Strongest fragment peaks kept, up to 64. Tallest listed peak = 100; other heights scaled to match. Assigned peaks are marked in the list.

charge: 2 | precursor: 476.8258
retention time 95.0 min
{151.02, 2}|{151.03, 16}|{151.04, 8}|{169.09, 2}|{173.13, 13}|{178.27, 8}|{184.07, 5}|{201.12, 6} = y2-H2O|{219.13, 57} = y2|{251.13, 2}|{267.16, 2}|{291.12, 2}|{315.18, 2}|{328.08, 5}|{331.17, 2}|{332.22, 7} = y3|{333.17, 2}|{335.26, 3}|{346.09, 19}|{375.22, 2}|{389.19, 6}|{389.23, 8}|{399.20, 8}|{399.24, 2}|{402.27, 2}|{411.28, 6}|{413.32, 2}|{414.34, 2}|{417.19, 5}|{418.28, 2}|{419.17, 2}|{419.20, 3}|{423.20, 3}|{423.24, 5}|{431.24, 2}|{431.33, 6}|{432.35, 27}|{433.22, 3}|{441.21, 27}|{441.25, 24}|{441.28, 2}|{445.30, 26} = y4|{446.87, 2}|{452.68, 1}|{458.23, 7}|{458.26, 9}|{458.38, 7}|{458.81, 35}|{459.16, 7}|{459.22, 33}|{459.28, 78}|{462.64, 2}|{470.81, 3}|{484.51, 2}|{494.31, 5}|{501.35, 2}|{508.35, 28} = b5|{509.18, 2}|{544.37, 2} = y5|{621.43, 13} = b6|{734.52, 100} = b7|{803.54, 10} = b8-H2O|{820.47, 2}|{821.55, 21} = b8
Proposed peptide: VPLVVLISI
Assignment confidence: 55%
Other contenders: LPLAIIISL 25%; LAPLLLLSL 10%
Measured neutral mass: 951.637 Da

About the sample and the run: The sample is from Homo sapiens. Sample conditions: extract: HLA ligand immunoaffinity purification; method: Orbitrap Fusion Lumos DDA. The peptides were analyzed without enzymatic digestion. Fragmentation used: CID.